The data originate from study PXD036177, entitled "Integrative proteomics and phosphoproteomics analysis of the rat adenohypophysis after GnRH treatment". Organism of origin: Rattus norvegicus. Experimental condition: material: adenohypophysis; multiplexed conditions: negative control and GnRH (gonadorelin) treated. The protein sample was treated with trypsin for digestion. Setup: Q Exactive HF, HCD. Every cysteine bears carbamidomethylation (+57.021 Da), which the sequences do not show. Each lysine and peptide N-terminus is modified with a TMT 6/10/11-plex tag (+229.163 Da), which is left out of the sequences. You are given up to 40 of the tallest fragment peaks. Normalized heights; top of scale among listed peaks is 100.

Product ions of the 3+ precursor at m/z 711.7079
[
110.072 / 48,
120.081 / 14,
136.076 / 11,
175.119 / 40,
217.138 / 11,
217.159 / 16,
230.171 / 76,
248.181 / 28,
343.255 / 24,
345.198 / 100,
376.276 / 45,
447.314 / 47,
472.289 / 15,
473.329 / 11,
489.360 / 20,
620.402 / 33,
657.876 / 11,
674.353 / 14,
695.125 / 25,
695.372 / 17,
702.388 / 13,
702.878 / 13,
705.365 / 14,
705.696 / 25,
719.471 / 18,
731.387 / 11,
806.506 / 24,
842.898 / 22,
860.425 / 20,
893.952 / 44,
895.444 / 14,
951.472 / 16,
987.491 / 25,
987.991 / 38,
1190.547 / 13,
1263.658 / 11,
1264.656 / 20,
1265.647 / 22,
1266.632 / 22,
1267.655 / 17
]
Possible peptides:
1. LTDN[Deamidated]GEWGSHSVMLK [0.95]
PTMs: deamidation on N4; Monoisotopic mass: 2132.0978 Da; Mass error: +1.9 ppm; Matched intensity: 38%; Bond coverage: 10 of 14; Observed mass: 2132.102 Da; Residues the ladder does not order: T2-N4, W7-S9
Fragment matches:
- Imm-H, 110.072
- tag ion, 230.171
- b1, 343.255
- y1, 376.276
- y6^2, 472.289
- y2, 489.360
- y3, 620.402
- b4, 674.353
- parent-H2O^3, 705.696
- y4, 719.471
- b5, 731.387
- y5, 806.506
- b6, 860.425
- b9, 1190.547